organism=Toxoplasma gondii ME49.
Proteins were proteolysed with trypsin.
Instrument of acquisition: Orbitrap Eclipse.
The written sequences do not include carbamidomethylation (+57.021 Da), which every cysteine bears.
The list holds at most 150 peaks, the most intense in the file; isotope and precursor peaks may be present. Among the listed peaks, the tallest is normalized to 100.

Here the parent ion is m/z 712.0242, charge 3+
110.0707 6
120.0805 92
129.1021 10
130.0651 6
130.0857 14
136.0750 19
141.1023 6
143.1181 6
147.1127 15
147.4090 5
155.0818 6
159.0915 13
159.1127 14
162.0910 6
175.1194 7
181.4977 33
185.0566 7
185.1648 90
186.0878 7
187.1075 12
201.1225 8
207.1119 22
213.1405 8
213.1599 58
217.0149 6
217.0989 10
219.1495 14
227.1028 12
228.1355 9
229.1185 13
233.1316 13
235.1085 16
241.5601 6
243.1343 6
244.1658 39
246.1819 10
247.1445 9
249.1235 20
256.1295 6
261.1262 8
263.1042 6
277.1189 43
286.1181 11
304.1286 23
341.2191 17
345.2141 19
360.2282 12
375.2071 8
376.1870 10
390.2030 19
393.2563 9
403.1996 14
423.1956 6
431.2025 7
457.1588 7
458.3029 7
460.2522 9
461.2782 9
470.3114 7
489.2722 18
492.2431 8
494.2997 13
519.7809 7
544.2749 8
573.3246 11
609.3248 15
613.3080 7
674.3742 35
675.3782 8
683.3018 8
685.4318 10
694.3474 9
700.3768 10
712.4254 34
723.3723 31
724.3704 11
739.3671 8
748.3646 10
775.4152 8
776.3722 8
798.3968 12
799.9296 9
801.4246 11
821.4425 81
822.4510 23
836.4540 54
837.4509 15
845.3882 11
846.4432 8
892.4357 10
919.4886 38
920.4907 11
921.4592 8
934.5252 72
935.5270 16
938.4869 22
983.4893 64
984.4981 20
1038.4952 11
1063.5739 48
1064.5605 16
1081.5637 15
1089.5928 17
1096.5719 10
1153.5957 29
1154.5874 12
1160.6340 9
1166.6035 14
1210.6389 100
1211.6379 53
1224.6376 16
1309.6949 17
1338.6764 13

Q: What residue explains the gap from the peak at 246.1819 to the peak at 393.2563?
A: The spacing of 147.0744 matches phenylalanine (F), whose residue mass is 147.0684.

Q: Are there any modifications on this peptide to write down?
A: Reportable modification: yes; oxidation on M12.

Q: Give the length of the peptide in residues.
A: 19 residues long.

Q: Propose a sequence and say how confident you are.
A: FSSVFDINAGIM[Oxidation]LNDTFVK
How sure: near certain
Runners-up: none in contention

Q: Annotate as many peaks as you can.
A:
Imm-F	120.0805
y1-H2O	129.1021
y1-NH3	130.0857
y1	147.1127
a2	207.1119
b2-H2O	217.0989
b2	235.1085
y2	246.1819
b3-H2O	304.1286
int. FDI	376.1870
y3	393.2563
b4-H2O	403.1996
y8-CH4SO(2+)	460.2522
y8(2+)	492.2431
y4	494.2997
y5	609.3248
b6	683.3018
y6	723.3723
y6 isotope	724.3704
y7	836.4540
y7 isotope	837.4509
y8-CH4SO	919.4886
y8-CH4SO isotope	920.4907
y8	983.4893
y8 isotope	984.4981
b10	1038.4952
y10-CH4SO	1089.5928
y9	1096.5719
y10	1153.5957
y11-CH4SO	1160.6340
y11	1224.6376
y12	1338.6764
Probably co-isolated: LVFELFTDITPK (2+, m/z 711.90): b2 213.1599, y2 244.1658, y3 345.2141, b3 360.2282, b4 489.2722, y5 573.3246, y6 674.3742, y7 821.4425, y8 934.5252, y9 1063.5739, y10 1210.6389